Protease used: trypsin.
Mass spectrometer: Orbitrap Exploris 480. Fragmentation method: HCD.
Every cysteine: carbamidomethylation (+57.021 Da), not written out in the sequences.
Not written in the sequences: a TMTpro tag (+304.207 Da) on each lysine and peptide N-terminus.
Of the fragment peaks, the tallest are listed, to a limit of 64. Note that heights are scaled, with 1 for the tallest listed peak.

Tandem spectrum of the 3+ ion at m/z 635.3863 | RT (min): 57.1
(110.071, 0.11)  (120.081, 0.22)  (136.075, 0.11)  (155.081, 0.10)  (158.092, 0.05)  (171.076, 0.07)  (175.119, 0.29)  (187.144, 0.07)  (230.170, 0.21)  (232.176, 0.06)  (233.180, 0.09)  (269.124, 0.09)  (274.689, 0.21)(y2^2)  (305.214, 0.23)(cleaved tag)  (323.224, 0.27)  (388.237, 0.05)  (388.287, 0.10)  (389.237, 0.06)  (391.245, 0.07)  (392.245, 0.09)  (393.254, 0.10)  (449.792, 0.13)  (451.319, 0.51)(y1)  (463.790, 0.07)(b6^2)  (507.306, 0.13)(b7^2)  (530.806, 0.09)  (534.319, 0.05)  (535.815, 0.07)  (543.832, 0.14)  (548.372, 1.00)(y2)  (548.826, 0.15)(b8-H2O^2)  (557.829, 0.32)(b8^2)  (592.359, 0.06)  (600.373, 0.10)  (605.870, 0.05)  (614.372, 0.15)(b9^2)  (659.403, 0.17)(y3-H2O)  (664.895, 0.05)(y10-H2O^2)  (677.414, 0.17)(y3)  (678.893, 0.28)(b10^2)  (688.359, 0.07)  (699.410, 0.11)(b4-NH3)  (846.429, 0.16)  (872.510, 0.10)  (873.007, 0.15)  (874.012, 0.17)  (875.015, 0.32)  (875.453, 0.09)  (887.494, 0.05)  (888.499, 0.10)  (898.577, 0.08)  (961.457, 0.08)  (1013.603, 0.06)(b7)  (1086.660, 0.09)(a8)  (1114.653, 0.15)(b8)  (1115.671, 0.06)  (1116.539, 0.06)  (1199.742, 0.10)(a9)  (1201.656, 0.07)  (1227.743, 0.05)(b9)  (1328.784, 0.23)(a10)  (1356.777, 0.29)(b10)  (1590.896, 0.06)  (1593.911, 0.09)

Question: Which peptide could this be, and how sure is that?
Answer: {"RPASPISTIQ[Deamidated]PK": "firm, 99%"}

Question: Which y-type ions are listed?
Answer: y1, y2 and y3.

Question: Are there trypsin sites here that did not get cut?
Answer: There are none.

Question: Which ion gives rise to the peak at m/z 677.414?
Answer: It is y3 at m/z 677.414: the last 3 residues (QPK), charge 1+.

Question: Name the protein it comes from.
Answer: Complement component C8 gamma chain (C8G, P07360), residues 28 to 39.